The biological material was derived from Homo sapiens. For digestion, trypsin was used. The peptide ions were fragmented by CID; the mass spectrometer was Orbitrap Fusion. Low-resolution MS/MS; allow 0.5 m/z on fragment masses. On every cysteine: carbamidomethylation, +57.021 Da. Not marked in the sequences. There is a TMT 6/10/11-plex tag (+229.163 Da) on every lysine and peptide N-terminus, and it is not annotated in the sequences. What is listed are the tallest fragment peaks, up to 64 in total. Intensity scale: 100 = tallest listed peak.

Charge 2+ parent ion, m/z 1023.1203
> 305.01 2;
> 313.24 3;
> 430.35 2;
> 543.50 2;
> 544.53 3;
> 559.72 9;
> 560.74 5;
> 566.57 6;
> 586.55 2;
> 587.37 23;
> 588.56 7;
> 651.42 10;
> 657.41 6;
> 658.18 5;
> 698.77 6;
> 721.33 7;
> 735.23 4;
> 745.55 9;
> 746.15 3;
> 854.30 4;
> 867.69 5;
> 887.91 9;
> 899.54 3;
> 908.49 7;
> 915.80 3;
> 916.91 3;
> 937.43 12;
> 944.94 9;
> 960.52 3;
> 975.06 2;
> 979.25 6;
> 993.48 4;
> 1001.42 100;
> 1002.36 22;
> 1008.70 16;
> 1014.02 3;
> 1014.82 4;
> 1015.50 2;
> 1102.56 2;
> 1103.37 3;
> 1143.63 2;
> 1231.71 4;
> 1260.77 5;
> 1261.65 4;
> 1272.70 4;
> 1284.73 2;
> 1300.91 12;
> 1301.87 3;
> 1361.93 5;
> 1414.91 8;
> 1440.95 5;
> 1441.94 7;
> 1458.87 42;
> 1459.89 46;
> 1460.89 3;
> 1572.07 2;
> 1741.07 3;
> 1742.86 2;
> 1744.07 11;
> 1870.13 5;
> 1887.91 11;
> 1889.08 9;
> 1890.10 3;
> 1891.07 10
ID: KPTSAKPSSTTPR
Conf.: firm, 99%
PTMs: only the fixed ones | Calculated monoisotopic mass: 2044.2249 Da | Error: +0.5 ppm | Intensity explained: 37% | Cleavages seen: 7 of 12 | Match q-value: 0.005 | Protein match: Microtubule-associated protein 4 (MAP4, P27816) | Position in protein: 907-919 | Measured neutral mass: 2044.226 Da | Residues whose order the peaks leave open: S4-A5, P7-S9, P12-R13
Annotation:
a1 559.72
b1 587.37
b1 iso1 588.56
b6++ 651.42
y7 745.55
b11++ 887.91
a5 915.80
y8 1102.56
y10 1260.77
y10 iso1 1261.65
b6 1300.91
b6 iso1 1301.87
y11 1361.93
y12-H2O 1440.95
y12-NH3 1441.94
y12 1458.87
y12 iso1 1459.89
b9 1572.07